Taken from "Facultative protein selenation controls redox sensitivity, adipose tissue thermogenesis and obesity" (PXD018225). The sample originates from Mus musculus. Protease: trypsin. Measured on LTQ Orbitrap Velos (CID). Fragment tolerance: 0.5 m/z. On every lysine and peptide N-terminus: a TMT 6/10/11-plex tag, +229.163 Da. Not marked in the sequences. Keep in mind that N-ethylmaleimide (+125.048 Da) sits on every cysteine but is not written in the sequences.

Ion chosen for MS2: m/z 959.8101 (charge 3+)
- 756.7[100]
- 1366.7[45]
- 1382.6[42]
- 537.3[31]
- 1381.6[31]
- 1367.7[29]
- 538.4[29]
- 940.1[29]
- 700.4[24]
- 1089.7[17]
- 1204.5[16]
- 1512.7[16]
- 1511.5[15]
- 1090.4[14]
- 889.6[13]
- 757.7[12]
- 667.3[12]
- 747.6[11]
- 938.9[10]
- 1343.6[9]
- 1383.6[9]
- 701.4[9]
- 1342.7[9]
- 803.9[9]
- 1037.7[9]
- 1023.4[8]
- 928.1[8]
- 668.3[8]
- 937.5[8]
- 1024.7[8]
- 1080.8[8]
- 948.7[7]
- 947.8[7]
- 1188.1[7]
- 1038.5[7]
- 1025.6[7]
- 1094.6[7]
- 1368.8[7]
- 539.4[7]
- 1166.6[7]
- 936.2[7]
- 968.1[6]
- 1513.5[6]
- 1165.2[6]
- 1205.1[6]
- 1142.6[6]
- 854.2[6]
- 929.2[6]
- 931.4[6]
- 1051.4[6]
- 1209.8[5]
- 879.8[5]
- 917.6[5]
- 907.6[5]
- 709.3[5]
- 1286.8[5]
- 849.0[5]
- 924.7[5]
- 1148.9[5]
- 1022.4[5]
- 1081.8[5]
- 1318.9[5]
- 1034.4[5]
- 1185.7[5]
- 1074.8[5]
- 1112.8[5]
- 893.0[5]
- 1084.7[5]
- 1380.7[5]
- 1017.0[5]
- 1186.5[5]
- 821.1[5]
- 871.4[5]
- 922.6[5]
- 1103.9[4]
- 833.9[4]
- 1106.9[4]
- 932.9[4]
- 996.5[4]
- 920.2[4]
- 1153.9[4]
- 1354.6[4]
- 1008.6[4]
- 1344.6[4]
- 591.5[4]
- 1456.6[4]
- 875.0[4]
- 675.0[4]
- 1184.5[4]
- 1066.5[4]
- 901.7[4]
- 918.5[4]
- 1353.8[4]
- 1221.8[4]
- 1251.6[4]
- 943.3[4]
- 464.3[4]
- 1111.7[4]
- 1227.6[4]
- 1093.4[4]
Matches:
- LQTQPPSLSGQPPMYSGTLDCFR (prob. 99%)
Chemical formula: C124[13C]4H198N31[15N]O39S2 | Precursor error: +1.6 ppm | Matched intensity: 37% | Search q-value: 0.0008 | Protein's organism: Mus musculus | Precursor neutral mass: 2876.408 Da | Stretches of unproven order: L1-Q2, T3-Q4, P5-L8, G10-Q11, P12-M14, G17-R23
Labelled peaks: 756.7 = y(12)^2 | 1366.7 = b(11) | 1367.7 = b(11) M+1 | 940.1 = y(16)-H2O^2 | 700.4 = b(4) | 1089.7 = y(19)^2 | 1204.5 = y(21)^2 | 1512.7 = y(12) M+1 | 1511.5 = y(12) | 1343.6 = b(22)-H2O^2 or b(22)-NH3^2 | 701.4 = b(4) M+1 | 1023.4 = y(8) | 928.1 = b(15)^2 | 1094.6 = b(8) | 936.2 = y(7) | 849.0 = y(14)^2 | 1186.5 = y(9)